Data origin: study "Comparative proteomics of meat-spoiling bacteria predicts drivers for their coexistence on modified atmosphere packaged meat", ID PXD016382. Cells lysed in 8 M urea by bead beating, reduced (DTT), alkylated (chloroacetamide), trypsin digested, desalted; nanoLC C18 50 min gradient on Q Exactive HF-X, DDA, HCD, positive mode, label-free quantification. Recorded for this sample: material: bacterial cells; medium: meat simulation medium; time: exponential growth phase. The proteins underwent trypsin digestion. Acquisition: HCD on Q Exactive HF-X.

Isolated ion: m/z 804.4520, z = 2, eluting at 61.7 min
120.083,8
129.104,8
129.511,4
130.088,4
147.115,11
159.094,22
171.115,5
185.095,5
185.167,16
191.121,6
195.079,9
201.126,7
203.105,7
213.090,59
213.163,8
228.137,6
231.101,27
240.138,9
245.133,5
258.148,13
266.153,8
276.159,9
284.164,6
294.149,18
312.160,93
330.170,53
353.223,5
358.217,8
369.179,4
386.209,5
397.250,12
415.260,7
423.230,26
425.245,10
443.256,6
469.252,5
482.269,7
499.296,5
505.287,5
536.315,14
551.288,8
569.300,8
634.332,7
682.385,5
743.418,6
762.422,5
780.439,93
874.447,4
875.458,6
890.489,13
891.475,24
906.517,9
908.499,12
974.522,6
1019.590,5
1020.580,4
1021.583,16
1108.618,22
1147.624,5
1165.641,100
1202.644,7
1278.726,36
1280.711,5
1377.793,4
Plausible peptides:
* ETVIGSLQPFLFEK (confident, 99%)
Modifications: none
Molecular formula: C76H118N16O22
Theoretical neutral mass: 1606.8607 Da
Explained intensity: 81%
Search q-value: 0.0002
From protein: Ribonuclease J (rnj, A0AAW9K8Y8)
Protein positions: 530-543
Precursor neutral mass: 1606.889 Da
Order taken from the database: E1-T2, P9-F10
Peak labels: 147.115: y1 | 276.159: y2 | 423.230: y3 | 536.315: y4 | 780.439: y6 | 908.499: y7 | 1021.583: y8 | 1108.618: y9 | 1165.641: y10 | 1278.726: y11 | 1377.793: y12 | 231.101: b2 | 330.170: b3 | 443.256: b4 | 129.104: y1-H2O | 130.088: y1-NH3 | 258.148: y2-H2O | 762.422: y6-H2O | 890.489: y7-H2O | 891.475: y7-NH3 | 1147.624: y10-H2O | 213.090: b2-H2O | 312.160: b3-H2O | 425.245: b4-H2O | 482.269: b5-H2O | 569.300: b6-H2O | 682.385: b7-H2O | 203.105: a2 | 415.260: a4 | 171.115: internal IG | 185.167: internal VI-CO | 201.126: internal TV | 213.163: internal VI | 245.133: internal PF | 358.217: internal PFL | 386.209: internal GSLQ | 505.287: internal PFLF | 634.332: internal PFLFE | 120.083: immonium F